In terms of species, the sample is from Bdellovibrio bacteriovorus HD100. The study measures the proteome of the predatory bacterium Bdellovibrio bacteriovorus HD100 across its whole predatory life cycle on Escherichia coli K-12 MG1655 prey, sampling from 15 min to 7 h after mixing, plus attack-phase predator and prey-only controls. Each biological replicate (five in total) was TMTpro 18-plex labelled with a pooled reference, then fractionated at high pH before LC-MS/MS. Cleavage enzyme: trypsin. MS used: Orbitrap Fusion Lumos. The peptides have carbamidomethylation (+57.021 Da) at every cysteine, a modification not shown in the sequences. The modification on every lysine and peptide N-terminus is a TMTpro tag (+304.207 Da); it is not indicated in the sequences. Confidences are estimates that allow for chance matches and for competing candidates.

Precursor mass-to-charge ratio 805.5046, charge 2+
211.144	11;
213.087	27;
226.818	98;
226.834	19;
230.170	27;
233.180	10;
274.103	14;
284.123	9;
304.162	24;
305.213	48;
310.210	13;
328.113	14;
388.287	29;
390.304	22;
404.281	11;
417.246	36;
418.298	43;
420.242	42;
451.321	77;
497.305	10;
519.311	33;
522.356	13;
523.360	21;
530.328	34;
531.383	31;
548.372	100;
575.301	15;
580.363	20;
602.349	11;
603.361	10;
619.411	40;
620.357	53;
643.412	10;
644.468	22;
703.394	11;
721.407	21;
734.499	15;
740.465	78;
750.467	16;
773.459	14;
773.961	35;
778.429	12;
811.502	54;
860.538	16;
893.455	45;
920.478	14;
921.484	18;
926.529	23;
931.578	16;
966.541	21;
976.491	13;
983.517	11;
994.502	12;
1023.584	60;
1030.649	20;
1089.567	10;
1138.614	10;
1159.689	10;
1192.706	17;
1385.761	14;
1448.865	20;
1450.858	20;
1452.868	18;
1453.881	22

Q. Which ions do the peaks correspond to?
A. cleaved tag = 305.213, a1 = 390.304, b1 = 418.298, y1 = 451.321, b2 = 531.383, y2 = 580.363, b3 = 644.468, y4 = 750.467, b5 = 860.538, b6 = 931.578, y6 = 966.541, b7 = 1030.649, b8 = 1159.689, y8 = 1192.706

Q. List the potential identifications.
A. ILLSEAVEK, probability 0.99

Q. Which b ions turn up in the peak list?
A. b1, b2, b3, b5, b6, b7 and b8.

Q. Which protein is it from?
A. Poly A polymerase (Bd1820, Q6MM27), residues 318 to 326.